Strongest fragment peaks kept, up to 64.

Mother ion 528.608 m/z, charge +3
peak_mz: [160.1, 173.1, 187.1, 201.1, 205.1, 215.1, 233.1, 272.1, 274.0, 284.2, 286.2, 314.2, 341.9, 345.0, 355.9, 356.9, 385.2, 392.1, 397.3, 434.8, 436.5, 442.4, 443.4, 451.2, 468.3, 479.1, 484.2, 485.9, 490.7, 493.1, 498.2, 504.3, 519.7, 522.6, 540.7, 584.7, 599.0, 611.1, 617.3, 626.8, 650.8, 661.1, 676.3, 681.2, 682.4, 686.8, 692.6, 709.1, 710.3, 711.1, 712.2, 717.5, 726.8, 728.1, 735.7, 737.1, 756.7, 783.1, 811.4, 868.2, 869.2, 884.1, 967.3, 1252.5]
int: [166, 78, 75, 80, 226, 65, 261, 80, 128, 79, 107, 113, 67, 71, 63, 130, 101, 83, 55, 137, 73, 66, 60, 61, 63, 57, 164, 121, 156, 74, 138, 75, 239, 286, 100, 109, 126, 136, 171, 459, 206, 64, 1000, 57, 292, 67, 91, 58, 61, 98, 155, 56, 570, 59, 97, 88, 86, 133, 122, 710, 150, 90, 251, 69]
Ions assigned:
284.2: y2+
498.2: y4+
611.1: y5+
682.4: y6+
341.9: y6++
811.4: y7+
868.2: y8+
434.8: y8++
967.3: y9+
484.2: y9++
540.7: y10++
1252.5: y12+
626.8: y12++
676.3: y13++
726.8: y14++
233.1: b2+
504.3: b5+
617.3: b6+
650.8: b13++
397.3: y7-H2O++
215.1: b2-H2O+
314.2: b3-H2O+
710.3: b14-H2O++
205.1: a2+
522.6: prec-H2O+++
869.2: y8+ iso1
ID: MTVGDIVGEAIDVHK (prob. 0.99)
Matched intensity: 63%; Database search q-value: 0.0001; Observed mass: 1582.802 Da; Residues whose order the peaks leave open: G4-D5, D12-V13, H14-K15

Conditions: The digest was prepared with trypsin. The measurements used Orbitrap Fusion Lumos as the mass spectrometer and HCD for fragmentation. Expect fragment mass errors of up to 0.5 m/z.